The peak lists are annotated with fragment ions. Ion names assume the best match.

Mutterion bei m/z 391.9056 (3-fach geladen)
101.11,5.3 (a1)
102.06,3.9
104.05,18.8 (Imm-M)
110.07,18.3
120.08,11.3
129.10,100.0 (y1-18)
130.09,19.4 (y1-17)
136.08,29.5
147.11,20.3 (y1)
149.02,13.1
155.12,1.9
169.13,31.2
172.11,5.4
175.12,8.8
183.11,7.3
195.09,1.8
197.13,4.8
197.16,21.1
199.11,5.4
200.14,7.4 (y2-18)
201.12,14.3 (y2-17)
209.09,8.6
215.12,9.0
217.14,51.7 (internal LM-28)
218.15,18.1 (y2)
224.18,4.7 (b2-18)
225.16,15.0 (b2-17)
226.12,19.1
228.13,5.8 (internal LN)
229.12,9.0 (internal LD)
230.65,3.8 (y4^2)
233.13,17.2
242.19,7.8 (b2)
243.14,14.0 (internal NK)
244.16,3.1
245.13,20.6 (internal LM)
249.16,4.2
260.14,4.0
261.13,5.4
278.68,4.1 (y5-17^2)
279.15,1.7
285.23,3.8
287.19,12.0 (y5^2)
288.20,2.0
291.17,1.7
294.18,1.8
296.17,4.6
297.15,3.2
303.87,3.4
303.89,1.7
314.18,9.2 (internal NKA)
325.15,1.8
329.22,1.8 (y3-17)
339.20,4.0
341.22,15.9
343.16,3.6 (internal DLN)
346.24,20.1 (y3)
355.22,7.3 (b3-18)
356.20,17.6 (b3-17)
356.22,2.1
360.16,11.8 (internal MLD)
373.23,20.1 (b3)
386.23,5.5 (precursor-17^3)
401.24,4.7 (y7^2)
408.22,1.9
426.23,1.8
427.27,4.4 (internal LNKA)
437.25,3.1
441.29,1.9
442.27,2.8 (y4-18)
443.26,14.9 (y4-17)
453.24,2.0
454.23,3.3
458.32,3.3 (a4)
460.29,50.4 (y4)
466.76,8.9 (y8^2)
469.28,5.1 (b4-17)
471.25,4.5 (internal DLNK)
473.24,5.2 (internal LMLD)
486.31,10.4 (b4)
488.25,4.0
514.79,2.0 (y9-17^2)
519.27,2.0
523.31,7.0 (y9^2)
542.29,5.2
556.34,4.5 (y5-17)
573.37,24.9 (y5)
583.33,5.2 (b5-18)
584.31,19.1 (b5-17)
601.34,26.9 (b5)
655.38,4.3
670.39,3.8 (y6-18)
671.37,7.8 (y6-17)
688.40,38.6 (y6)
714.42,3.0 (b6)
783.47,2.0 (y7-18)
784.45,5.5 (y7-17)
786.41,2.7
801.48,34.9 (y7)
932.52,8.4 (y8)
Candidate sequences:
1. KLMLDLNKAK - 0.99
PTMs: none
Elemental formula: C52H96N14O14S
Calculated monoisotopic mass: 1172.6951 Da
Mass error: -0.1 ppm
Intensity explained: 71%
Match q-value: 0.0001
Protein: Trifunctional enzyme subunit beta, mitochondrial (HADHB, P55084)
Location: 181-190
Species: Homo sapiens
Neutral mass: 1172.695 Da

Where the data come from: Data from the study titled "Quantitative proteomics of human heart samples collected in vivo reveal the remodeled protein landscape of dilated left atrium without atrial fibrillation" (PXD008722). The sample is from Homo sapiens. The sample: material: right atrium biopsy; clinical group: mitral valve regurgitation; fraction: 4. The enzyme used for digestion was trypsin. Instrument: Q Exactive (fragmentation by HCD).